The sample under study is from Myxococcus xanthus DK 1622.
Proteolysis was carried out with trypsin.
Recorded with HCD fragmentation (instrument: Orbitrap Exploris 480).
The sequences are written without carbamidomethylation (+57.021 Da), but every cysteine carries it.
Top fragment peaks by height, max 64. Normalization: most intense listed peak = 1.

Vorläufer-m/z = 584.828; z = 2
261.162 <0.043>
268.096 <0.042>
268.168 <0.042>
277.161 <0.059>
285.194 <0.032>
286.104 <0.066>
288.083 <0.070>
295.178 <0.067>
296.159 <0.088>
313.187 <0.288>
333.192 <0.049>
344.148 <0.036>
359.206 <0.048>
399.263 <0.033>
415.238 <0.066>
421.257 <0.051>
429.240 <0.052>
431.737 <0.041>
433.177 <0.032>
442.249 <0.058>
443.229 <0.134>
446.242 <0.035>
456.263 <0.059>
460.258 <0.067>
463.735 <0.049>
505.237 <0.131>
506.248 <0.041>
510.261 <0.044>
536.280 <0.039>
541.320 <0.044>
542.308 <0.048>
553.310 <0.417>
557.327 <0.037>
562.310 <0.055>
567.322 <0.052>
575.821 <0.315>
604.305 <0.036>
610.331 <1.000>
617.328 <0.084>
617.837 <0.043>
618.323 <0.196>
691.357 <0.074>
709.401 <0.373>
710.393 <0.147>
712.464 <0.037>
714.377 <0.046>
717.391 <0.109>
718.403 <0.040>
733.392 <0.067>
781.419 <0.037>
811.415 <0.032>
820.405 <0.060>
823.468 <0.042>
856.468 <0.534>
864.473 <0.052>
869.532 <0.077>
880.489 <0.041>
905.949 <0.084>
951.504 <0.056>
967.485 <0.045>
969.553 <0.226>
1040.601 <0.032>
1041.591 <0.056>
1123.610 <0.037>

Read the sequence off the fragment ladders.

The precursor at m/z 584.828 with charge 2+ has a neutral mass of 1167.641 Da.

y series, C-terminal end first, starting from the mass of water plus a proton (19.018):
y? 359.206: +340.188 = a gap of unknown composition
y? 456.263: +97.057 = P
y? 553.310: +97.047 = P
y? 610.331: +57.021 = G
y? 709.401: +99.070 = V
y? 856.468: +147.067 = F
y? 969.553: +113.085 = L/I
y? 1040.601: +71.048 = A
From the last y ion to the intact peptide (MH+): 128.05 = Q

Reading the b ions from the N-terminus, with a proton (1.007) as the start:
b? 313.187: +312.180 = a gap of unknown composition
b? 460.258: +147.071 = F

Result: QALFVGPP<gap 340.188>, incomplete where a mass is shown. Mass does not tell L from I, so L stands for either.

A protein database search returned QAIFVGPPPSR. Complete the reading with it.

- PSR: calculated 340.186, observed 340.188
The peptide's calculated mass is 1167.640 Da.

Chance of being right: 99%
Explained peaks: 610.331 = y6; 856.468 = y8; 553.310 = y5; 709.401 = y7; 575.821 = precursor-H2O++; 313.187 = b3; 969.553 = y9; 443.229 = b4-NH3; 296.159 = b3-NH3; 460.258 = b4; 295.178 = b3-H2O; 456.263 = y4; 277.161 = y5++; 442.249 = b4-H2O; 359.206 = y3; 541.320 = b5-H2O; 261.162 = int. IF; 536.280 = y5-NH3; 285.194 = a3; 1040.601 = y10